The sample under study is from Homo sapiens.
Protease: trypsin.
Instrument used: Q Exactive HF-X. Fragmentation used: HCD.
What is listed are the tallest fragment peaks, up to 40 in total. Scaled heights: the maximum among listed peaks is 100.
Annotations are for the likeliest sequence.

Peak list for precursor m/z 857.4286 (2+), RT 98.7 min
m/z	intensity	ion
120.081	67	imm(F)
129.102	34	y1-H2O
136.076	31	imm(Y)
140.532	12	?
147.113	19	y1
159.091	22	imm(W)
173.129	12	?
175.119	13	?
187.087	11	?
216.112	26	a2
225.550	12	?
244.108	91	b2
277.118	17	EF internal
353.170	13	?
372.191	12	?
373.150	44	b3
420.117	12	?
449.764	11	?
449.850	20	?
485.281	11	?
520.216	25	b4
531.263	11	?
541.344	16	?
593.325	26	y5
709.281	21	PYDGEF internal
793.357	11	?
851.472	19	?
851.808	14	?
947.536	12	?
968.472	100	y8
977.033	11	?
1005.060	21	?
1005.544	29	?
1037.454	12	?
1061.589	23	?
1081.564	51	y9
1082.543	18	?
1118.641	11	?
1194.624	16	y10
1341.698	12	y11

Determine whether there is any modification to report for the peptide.
No modification to report.

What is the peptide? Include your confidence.
GWEFILPYDGEFIK
Estimated probability: 0.99

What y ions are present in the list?
y1, y5, y8, y9, y10 and y11.